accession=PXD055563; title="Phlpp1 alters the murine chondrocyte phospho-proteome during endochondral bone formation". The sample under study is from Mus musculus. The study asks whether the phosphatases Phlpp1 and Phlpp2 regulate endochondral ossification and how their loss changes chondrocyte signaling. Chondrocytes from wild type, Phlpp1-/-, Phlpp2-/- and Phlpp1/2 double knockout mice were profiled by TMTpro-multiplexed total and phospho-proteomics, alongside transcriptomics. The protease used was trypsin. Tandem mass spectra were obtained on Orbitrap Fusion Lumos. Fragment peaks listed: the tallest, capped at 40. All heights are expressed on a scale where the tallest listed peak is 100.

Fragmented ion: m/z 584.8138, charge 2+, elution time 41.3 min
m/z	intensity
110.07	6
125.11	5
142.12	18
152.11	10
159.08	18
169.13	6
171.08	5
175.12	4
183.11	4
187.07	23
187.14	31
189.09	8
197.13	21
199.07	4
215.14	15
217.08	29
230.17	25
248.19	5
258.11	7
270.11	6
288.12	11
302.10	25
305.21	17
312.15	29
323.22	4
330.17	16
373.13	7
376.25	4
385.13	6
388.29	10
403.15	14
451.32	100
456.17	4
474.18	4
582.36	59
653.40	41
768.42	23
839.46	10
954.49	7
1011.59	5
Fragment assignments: 159.08 (int(DA-CO)) | 187.07 (int(DA)) | 187.14 (a2) | 189.09 (int(TD-CO)) | 197.13 (b2-H2O) | 199.07 (int(TD-H2O)) | 215.14 (b2) | 217.08 (int(TD)) | 258.11 (int(ADA)) | 270.11 (int(TDA-H2O)) | 288.12 (int(TDA)) | 302.10 (int(DAD)) | 305.21 (cleaved tag) | 312.15 (b3-H2O) | 330.17 (b3) | 373.13 (int(DADA)) | 403.15 (int(TDAD)) | 451.32 (y1) | 582.36 (y2) | 653.40 (y3) | 768.42 (y4) | 839.46 (y5) | 954.49 (y6)
Match: LTDADAMK(tmtpro) (very high)
PTMs: a TMTpro tag on K8; Molecular formula: C43[13C]7H86N10[15N]2O17S; Calculated monoisotopic mass: 1167.6130 Da; Error: +0.0 ppm; Cleavages seen: 6 of 7; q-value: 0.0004; Neutral mass: 1167.613 Da; Order not fixed by the main ion series: L1-T2